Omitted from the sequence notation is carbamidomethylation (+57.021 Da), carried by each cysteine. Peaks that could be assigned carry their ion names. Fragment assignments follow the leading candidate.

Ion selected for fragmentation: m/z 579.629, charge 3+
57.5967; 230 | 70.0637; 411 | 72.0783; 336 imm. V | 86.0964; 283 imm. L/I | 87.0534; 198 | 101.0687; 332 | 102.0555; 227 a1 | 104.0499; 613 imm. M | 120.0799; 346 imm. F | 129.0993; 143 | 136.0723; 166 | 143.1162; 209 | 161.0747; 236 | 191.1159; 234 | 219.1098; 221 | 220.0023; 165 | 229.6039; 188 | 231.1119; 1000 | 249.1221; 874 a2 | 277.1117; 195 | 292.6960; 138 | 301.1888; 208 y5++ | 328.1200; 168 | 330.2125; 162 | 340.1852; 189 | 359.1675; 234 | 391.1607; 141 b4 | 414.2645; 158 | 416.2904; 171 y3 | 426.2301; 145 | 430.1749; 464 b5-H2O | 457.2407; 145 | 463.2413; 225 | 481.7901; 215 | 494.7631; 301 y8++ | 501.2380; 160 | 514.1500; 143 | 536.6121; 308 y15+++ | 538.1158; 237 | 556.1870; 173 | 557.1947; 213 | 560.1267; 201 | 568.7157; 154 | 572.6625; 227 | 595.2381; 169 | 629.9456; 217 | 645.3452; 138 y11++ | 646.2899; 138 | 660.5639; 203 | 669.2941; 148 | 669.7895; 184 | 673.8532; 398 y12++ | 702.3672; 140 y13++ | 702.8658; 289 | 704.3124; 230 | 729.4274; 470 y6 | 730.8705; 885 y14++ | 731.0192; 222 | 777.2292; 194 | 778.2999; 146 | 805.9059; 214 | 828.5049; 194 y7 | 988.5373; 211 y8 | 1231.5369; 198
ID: EFGGGMGLCVQANLKR
Probability: 99%
Modified residues: only the fixed ones
Elemental formula: C73H121N23O22S2
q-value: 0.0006
Organism: Haloferax mediterranei
Measured neutral mass: 1735.865 Da
Order taken from the database: M6-L8, A12-N13, L14-R16

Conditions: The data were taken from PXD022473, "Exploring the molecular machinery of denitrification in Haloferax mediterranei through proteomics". Origin (species): Haloferax mediterranei ATCC 33500. Recorded for this sample: strain: R-4 (ATCC 33500); material: membrane fraction (detergent micelles); genotype: wild type; treatment: anaerobic with 50 mM nitrate (denitrifying); time: 6 days anaerobic incubation; medium: 20% salt water with 0.5% yeast extract; extract: Triton X-100 solubilised membrane proteins; method: reversed-phase peptide LC, positive ESI QTOF, Auto MS/MS. The peptides result from digestion with trypsin. Ion dissociation was performed by CID.